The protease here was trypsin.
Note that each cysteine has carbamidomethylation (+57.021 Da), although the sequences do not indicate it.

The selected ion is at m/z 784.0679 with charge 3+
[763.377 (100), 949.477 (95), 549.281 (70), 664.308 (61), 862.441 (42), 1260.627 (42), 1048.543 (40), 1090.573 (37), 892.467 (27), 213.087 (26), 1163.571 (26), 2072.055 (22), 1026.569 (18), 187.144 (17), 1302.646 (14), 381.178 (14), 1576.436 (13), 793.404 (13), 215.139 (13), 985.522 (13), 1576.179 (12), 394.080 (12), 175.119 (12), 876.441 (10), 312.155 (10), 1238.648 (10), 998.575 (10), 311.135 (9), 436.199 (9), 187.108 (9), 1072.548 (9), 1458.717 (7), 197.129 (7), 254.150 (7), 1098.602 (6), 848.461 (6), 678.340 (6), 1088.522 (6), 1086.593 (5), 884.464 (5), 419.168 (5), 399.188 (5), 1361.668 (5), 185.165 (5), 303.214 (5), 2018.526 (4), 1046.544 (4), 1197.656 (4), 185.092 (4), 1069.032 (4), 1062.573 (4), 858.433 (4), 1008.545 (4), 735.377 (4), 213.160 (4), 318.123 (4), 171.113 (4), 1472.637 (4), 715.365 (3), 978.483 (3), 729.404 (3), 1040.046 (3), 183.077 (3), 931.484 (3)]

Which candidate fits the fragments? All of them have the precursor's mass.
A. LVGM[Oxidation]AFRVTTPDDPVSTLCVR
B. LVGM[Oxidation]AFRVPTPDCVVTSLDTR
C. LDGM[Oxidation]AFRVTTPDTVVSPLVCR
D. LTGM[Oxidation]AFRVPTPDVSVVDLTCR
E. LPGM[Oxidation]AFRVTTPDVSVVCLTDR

D fits best. Ion matches (b and y): 6 for A, 4 for B, 3 for C, 17 for D and 12 for E.

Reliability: 99%
Explained peaks: 175.119 -> y1+; 185.092 -> int. PD-CO; 187.108 -> int. VS; 187.144 -> a2+; 197.129 -> b2-H2O+; 213.087 -> int. PD; 215.139 -> b2+; 254.150 -> b3-H2O+; 312.155 -> int. PDV; 318.123 -> y2-NH3+; 399.188 -> int. PDVS; 419.168 -> y3-NH3+; 436.199 -> y3+; 549.281 -> y4+; 664.308 -> y5+; 729.404 -> b7-CH4SO+; 763.377 -> y6+; 793.404 -> b7+; 862.441 -> y7+; 892.467 -> b8+; 949.477 -> y8+; 1026.569 -> b10-CH4SO+; 1048.543 -> y9+; 1062.573 -> a10+; 1072.548 -> b10-H2O+; 1090.573 -> b10+; 1163.571 -> y10+; 1238.648 -> b12-CH4SO+; 1260.627 -> y11+; 1302.646 -> b12+; 1361.668 -> y12+; 1458.717 -> y13+; 2072.055 -> y19-CH4SO+